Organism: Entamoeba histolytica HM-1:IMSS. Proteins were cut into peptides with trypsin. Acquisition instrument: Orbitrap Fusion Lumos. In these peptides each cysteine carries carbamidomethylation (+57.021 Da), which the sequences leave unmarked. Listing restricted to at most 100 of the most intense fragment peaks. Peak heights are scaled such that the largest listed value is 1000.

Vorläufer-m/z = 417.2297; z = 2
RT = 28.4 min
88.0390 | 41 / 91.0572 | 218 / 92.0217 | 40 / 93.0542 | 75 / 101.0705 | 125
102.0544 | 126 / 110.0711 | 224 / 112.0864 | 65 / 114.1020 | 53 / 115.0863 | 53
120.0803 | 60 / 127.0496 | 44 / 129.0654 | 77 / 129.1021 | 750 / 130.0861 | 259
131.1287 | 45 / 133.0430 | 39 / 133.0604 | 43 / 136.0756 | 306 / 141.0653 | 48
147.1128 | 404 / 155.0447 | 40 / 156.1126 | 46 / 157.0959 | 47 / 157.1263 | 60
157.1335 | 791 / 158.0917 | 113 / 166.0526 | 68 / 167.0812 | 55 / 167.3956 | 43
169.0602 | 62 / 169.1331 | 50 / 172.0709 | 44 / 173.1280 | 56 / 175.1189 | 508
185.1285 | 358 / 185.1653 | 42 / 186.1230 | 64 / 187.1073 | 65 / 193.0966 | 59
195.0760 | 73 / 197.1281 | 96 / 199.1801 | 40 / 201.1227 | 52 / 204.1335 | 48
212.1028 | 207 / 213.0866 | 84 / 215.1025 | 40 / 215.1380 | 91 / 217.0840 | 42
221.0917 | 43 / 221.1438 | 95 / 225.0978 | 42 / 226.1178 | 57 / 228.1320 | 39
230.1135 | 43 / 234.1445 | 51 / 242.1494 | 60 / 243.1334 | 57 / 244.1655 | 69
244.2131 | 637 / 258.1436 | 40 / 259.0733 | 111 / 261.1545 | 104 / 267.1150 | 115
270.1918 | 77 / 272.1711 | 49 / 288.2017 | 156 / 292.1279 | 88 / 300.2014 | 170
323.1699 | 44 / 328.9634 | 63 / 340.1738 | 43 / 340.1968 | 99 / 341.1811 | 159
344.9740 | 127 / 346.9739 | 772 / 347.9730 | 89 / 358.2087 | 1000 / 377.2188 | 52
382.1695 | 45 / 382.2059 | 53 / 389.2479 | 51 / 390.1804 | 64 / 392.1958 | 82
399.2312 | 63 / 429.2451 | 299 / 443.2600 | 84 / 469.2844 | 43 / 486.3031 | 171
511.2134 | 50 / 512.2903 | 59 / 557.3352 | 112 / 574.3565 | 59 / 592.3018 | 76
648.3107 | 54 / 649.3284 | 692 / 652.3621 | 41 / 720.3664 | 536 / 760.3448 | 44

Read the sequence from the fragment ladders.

The precursor appears at m/z 417.2297 with charge 2+; its neutral mass is 832.445 Da.

Series: y; read from: C-terminus; start: water plus a proton (19.018):
y1 147.1128: +128.0950 = K
y2 261.1545: +114.0417 = N
y3 358.2087: +97.0542 = P
y4 429.2451: +71.0364 = A
y5 592.3018: +163.0567 = Y
y6 649.3284: +57.0266 = G
y7 720.3664: +71.0380 = A
The whole peptide (MH+) lies 113.09 above the last y ion, matching L/I

b series | from N-terminus | start H+ (1.007):
b2 185.1285: +184.1212 = perhaps A + L/I (order unknown)
b3 242.1494: +57.0209 = G

Peptide matched to the spectrum: LAGYAPNK, computed mass 832.444 Da. The masses do not tell L from I, so that choice is not read from the ladders.

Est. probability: 99%
Fragment matches: y_1 at 147.1128, y_2 at 261.1545, y_3 at 358.2087, y_4 at 429.2451, y_5 at 592.3018, y_6 at 649.3284, y_7 at 720.3664, b_2 at 185.1285, b_3 at 242.1494, y_1-H2O at 129.1021, y_1-NH3 at 130.0861, y_3-H2O at 340.1968, y_3-NH3 at 341.1811, a_2 at 157.1335, internal AGY at 292.1279, imm. Y at 136.0756